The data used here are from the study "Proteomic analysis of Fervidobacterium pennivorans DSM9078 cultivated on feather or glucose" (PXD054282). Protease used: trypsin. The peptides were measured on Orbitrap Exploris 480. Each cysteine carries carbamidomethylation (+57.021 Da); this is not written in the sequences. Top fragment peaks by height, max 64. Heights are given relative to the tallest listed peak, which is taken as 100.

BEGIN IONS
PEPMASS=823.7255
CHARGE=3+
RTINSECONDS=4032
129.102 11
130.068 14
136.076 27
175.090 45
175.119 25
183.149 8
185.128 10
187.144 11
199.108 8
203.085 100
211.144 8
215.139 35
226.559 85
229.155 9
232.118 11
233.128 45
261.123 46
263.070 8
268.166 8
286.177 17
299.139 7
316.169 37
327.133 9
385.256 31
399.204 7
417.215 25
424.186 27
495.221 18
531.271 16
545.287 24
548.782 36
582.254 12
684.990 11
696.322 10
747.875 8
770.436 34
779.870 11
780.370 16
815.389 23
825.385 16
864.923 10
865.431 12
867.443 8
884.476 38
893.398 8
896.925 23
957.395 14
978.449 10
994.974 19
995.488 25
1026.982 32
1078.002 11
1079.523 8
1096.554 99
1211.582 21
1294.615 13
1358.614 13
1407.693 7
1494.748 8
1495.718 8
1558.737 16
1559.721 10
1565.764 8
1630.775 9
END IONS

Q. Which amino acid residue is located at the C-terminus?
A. It is arginine (R).

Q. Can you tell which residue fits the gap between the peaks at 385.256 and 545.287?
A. They sit 160.031 apart, and that matches cysteine (C) with carbamidomethylation (residue mass 160.031).

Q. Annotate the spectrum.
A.
- 136.076: Imm-Y
- 175.090: a2
- 175.119: y1
- 183.149: PI-CO internal
- 185.128: AI internal
- 187.144: IT-CO internal
- 199.108: TP internal
- 203.085: b2
- 211.144: PI internal
- 215.139: IT internal
- 233.128: PY-CO internal
- 261.123: PY internal
- 263.070: M(+15.99)D internal
- 268.166: AIT-H2O internal
- 286.177: AIT internal
- 299.139: YY-CO internal
- 316.169: b3
- 327.133: YY internal
- 385.256: y3
- 399.204: b4-H2O
- 417.215: b4
- 424.186: PYY internal
- 495.221: PYYA internal
- 545.287: y4
- 548.782: y9^2+
- 582.254: PYYAS internal
- 747.875: y13-CH4SO^2+
- 770.436: y6
- 779.870: y13^2+
- 780.370: y13^2+ iso1
- 815.389: y14^2+
- 864.923: y15-CH4SO^2+
- 865.431: y15-CH4SO^2+ iso1
- 867.443: y7-NH3
- 884.476: y7
- 896.925: y15^2+
- 978.449: y16^2+
- 994.974: y17-CH4SO^2+
- 1026.982: y17^2+
- 1079.523: y9-NH3
- 1096.554: y9
- 1211.582: y10
- 1294.615: y11-CH4SO
- 1358.614: y11
- 1558.737: y13
- 1565.764: y14-CH4SO

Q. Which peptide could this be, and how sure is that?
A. MAITPYYASLM(+15.99)DPDNPKCPIR [very strong, 99%]

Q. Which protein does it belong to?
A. L-lysine 2,3-aminomutase (Ferpe_0541, H9UAY6), residues 59 to 79.

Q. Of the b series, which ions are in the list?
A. b2, b3 and b4.

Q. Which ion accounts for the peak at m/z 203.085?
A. m/z 203.085 is identified as b2, representing the first 2 residues (MA), charge 1+.